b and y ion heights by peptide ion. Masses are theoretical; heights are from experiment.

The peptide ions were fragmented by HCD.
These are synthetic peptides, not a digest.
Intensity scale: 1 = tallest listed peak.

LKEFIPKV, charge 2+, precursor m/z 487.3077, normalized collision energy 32
  118.086 0.06 y1
  242.186 0.16 b2
  246.181 0.18 y2
  343.234 1.00 y3
  364.721 0.05 b6^2
  371.229 0.12 b3
  430.766 0.19 y7^2
  456.318 0.08 y4
  518.297 0.18 b4
  603.386 0.14 y5
  631.381 0.12 b5
  728.434 0.08 b6
  732.429 0.27 y6
  856.529 0.01 b7
  860.524 0.06 y7

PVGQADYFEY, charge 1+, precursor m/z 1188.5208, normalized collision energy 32
  182.081 0.03 y1
  197.128 0.61 b2
  254.150 0.42 b3
  382.208 0.93 b4
  453.246 0.57 b5
  458.192 0.05 y3
  568.273 1.00 b6
  621.255 0.02 y4
  731.336 0.23 b7
  878.404 0.07 b8
  1007.447 0.05 b9

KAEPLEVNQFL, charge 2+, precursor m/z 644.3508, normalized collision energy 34
  132.102 0.43 y1
  200.139 0.11 b2
  279.170 0.82 y2
  329.182 0.82 b3
  334.684 0.10 b6^2
  384.219 0.08 b7^2
  407.229 0.04 y3
  441.240 0.14 b8^2
  505.269 0.33 b9^2
  539.319 0.36 b5
  578.803 0.07 b10^2
  668.361 1.00 b6
  767.430 0.75 b7
  881.473 0.35 b8
  959.520 0.04 y8
  1009.531 0.61 b9
  1156.600 0.04 b10

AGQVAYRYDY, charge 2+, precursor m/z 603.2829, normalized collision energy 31
  129.066 0.17 b2
  182.081 0.10 y1
  257.124 0.58 b3
  297.108 0.05 y2
  356.193 0.16 b4
  425.690 0.01 y6^2
  427.230 0.05 b5
  460.171 0.01 y3
  475.224 0.02 y7^2
  616.273 0.13 y4
  746.394 0.05 b7
  779.336 0.41 y5
  850.373 1.00 y6
  909.458 0.02 b8
  949.441 0.52 y7
  1024.485 0.07 b9
  1077.500 0.02 y8
  1134.521 0.03 y9

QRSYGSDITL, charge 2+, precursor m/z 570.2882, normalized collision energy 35
  132.102 0.07 y1
  233.150 0.20 y2
  285.167 0.02 b2
  397.675 0.04 b7^2
  504.741 0.04 b9^2
  535.262 0.02 b4
  592.284 0.02 b5
  679.316 0.03 b6
  794.343 1.00 b7
  907.427 0.12 b8
  1008.474 0.03 b9

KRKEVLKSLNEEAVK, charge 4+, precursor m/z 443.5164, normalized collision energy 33
  147.113 1.00 y1
  159.113 0.01 y3^2
  246.181 0.37 y2
  271.674 0.07 b4^2
  285.203 0.08 b2
  317.218 0.53 y3
  321.208 0.10 b5^2
  323.878 0.02 b8^3
  361.573 0.03 b9^3
  377.750 0.14 b6^2
  399.587 0.03 b10^3
  413.298 0.06 b3
  441.798 0.16 b7^2
  442.602 0.13 b11^3
  446.261 0.43 y4
  485.314 0.22 b8^2
  485.616 0.11 b12^3
  509.282 0.13 y9^2
  541.856 0.39 b9^2
  548.321 0.06 y14^3
  565.824 0.08 y10^2
  575.304 0.41 y5
  598.877 0.17 b10^2
  615.359 0.02 y11^2
  641.409 0.07 b5
  663.399 0.26 b11^2
  679.880 0.02 y12^2
  689.346 0.22 y6
  727.920 0.22 b12^2
  754.493 0.11 b6
  763.438 0.23 b13^2
  802.430 0.02 y7
  882.588 0.03 b7
  889.463 0.09 y8
  1017.557 0.01 y9

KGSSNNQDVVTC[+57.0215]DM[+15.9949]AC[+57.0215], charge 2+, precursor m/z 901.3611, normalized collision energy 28
  179.048 0.37 y1
  186.124 0.01 b2
  250.086 0.45 y2
  273.156 0.02 b3
  360.188 0.02 b4
  397.121 0.20 y3
  465.717 0.03 b9^2
  474.231 0.04 b5
  512.148 0.19 y4
  515.252 0.04 b10^2
  565.775 0.06 b11^2
  588.274 0.05 b6
  672.179 0.18 y5
  703.304 0.12 b13^2
  716.332 0.13 b7
  773.226 0.39 y6
  776.822 0.08 b14^2
  812.341 0.03 b15^2
  831.359 0.22 b8
  872.295 0.14 y7
  930.428 0.54 b9
  971.363 0.01 y8
  1029.496 1.00 b10
  1130.544 0.28 b11
  1290.574 0.10 b12
  1405.601 0.12 b13
  1552.637 0.07 b14
  1623.674 0.03 b15

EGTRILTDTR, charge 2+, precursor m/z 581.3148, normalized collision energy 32
  175.119 0.05 y1
  276.167 1.00 y2
  444.220 0.02 b4
  492.241 0.02 y4
  516.793 0.07 y9^2
  605.325 0.04 y5
  718.409 0.03 y6
  886.463 0.53 b8
  987.511 0.01 b9

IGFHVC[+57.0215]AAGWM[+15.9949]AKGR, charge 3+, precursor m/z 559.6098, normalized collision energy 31
  171.113 0.15 b2
  175.119 0.20 y1
  216.140 0.11 y4^2
  232.140 0.29 y2
  289.658 0.26 y5^2
  360.235 0.32 y3
  382.697 0.22 y6^2
  393.192 0.10 b7^2
  411.208 0.44 y7^2
  428.710 0.04 b8^2
  431.272 1.00 y4
  446.727 0.13 y8^2
  455.240 0.35 b4
  482.245 0.34 y9^2
  550.261 0.25 b10^2
  554.309 0.35 b5
  562.260 0.93 y10^2
  578.308 0.74 y5
  611.795 0.86 y11^2
  680.324 0.53 y12^2
  753.858 0.14 y13^2
  764.387 0.27 y6
  782.369 0.53 y14^2
  785.376 0.33 b7
  821.409 0.54 y7
  856.413 0.20 b8
  892.446 0.32 y8
  913.435 0.67 b9
  963.483 0.14 y9
  1099.514 0.14 b10
  1123.514 0.15 y10

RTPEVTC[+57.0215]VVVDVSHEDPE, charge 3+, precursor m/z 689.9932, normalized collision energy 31
  148.060 0.15 y1
  245.113 1.00 y2
  258.156 0.01 b2
  292.164 0.04 b5^2
  342.687 0.05 b6^2
  360.140 0.02 y3
  422.703 0.04 b7^2
  472.237 0.12 b8^2
  484.251 0.11 b4
  521.771 0.08 b9^2
  571.305 0.02 b10^2
  583.320 0.16 b5
  626.242 0.05 y5
  628.819 0.01 b11^2
  678.353 0.01 b12^2
  684.367 0.11 b6
  713.274 0.10 y6
  790.398 0.03 b14^2
  812.342 0.07 y7
  844.398 0.26 b7
  854.920 0.04 b15^2
  912.433 0.49 b16^2
  927.369 0.19 y8
  943.467 0.34 b8
  956.436 0.01 y17^2
  1026.438 0.19 y9
  1042.535 0.17 b9
  1125.506 0.10 y10
  1141.603 0.02 b10
  1224.574 0.02 y11
  1256.630 0.05 b11
  1355.699 0.03 b12
  1442.731 0.03 b13

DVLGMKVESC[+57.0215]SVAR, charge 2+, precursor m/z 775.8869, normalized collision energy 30
  175.119 0.16 y1
  215.103 0.39 b2
  246.156 0.03 y2
  328.187 0.08 b3
  385.208 0.47 b4
  516.249 0.14 b5
  518.266 0.35 y9^2
  583.786 0.15 y10^2
  592.287 0.04 y5
  612.297 0.50 y11^2
  644.344 0.03 b6
  668.839 0.81 y12^2
  679.319 0.42 y6
  718.373 0.27 y13^2
  743.412 0.26 b7
  808.362 0.71 y7
  872.455 0.07 b8
  907.430 1.00 y8
  959.487 0.03 b9
  1035.525 0.60 y9
  1166.566 0.15 y10
  1223.587 0.47 y11
  1336.671 0.11 y12

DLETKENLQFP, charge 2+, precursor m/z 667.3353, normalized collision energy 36
  116.071 1.00 y1
  229.118 0.23 b2
  263.139 0.50 y2
  358.161 0.07 b3
  415.698 0.03 b7^2
  459.209 0.05 b4
  587.304 0.03 b5
  716.346 0.08 b6
  830.389 0.16 b7
  943.473 0.09 b8
  1071.532 0.04 b9